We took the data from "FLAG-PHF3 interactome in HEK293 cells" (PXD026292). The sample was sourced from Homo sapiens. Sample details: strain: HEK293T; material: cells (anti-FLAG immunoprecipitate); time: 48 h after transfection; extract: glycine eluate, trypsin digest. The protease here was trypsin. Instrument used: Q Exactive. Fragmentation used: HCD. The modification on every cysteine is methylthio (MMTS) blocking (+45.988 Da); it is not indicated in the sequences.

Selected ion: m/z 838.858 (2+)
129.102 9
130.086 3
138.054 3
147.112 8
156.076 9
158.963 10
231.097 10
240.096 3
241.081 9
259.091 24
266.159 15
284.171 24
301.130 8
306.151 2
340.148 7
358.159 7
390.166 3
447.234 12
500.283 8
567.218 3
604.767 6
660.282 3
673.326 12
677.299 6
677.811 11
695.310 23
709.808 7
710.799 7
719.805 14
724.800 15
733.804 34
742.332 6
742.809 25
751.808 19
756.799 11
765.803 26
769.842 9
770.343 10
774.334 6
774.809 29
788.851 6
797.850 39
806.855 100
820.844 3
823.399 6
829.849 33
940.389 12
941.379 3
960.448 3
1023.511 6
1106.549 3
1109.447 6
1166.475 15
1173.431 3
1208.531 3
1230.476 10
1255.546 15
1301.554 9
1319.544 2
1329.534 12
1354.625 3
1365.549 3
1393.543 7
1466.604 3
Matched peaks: {"y1-H2O": 129.102, "y1-NH3": 130.086, "y1": 147.112, "a2": 231.097, "b2-H2O": 241.081, "b2": 259.091, "y2-H2O": 266.159, "y2": 284.171, "b3-H2O": 340.148, "b3": 358.159, "y3": 447.234, "y10(2+)": 660.282, "y5-H2O": 677.299, "y11-CH4SO(2+)": 677.811, "y5": 695.310, "y11(2+)": 709.808, "y12-CH4SO(2+)": 742.332, "b12-H2O(2+)": 756.799, "b12(2+)": 765.803, "y12(2+)": 774.334, "parent-CH4SO(2+)": 806.855, "y6": 823.399, "parent-H2O(2+)": 829.849, "y8": 1023.511, "y9-CH4SO": 1106.549, "b10-CH4SO": 1166.475, "b10": 1230.476, "y10-CH4SO": 1255.546, "y10-H2O": 1301.554, "y10": 1319.544, "b11-CH4SO": 1329.534, "y11-CH4SO": 1354.625, "a11": 1365.549, "b11": 1393.543, "b12-CH4SO": 1466.604}
Peptide matches:
1) EEVCM(ox)SLKPEYHK, carrying a sodium ion in place of a proton (+21.982 Da) at an undetermined site, 90%
Protein match: PHD finger protein 3 (PHF3, Q92576) | Location: 183-195 | Precursor neutral mass: 1675.701 Da